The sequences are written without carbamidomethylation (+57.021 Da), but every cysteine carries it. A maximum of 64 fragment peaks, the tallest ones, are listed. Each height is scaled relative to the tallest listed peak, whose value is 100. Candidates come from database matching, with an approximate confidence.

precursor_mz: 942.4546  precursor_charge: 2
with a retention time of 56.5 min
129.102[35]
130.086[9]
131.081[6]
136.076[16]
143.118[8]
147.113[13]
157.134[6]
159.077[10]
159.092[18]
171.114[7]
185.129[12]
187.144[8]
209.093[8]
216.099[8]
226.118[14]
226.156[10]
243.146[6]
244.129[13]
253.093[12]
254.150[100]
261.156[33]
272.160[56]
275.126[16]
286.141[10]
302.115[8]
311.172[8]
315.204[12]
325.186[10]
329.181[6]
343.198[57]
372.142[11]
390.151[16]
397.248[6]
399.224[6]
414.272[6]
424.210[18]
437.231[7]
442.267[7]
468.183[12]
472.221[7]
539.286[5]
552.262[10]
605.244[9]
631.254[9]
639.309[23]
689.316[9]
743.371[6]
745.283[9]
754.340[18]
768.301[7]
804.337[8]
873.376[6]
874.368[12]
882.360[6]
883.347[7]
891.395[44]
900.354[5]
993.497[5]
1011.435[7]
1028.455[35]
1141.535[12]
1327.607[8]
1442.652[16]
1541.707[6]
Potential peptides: {"GTIAVDWIHHDSQYNK": 0.99}
Modified residues: none | Calculated mass: 1882.8962 Da | Error: -0.8 ppm | Matched intensity: 81% | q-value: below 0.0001 | Protein match: LPS-assembly protein LptD (imp, B4F2H9) | Location: 280-295 | Order taken from the database: G1-T2, S12-Y14
Fragment annotation: 254.150 b3-H2O | 343.198 b4 | 272.160 b3 | 891.395 y7 | 1028.455 y8 | 129.102 y1-H2O | 261.156 y2 | 639.309 y5 | 754.340 y6 | 159.092 imm. W | 275.126 int HH | 390.151 int HHD | 1442.652 y11 | 136.076 imm. Y | 147.113 y1 | 244.129 y2-NH3 | 253.093 int HD | 185.129 int IA | 315.204 a4 | 468.183 int HDSQ | 1141.535 y9 | 874.368 y7-NH3 | 286.141 int AVD | 159.077 b2 | 325.186 b4-H2O | 130.086 y1-NH3 | 143.118 int AV-CO | 302.115 int DW | 216.099 int SQ | 1327.607 y10 | 442.267 b5 | 437.231 int WIH | 171.114 int AV | 1011.435 y8-NH3 | 472.221 int AVDW | 157.134 int IA-CO | 131.081 a2 | 243.146 y2-H2O | 873.376 y7-H2O | 414.272 a5 | 1541.707 y12 | 743.371 b7 | 399.224 int IAVD | 539.286 b6-H2O

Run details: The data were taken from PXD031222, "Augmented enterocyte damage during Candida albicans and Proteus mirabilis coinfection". Organisms in this study: Candida albicans and Proteus mirabilis HI4320. The sample: strain: HI4320; medium: KBM cell culture medium; treatment: none (unconditioned medium); time: 5 h. enzyme=trypsin. The instrument was Q Exactive HF.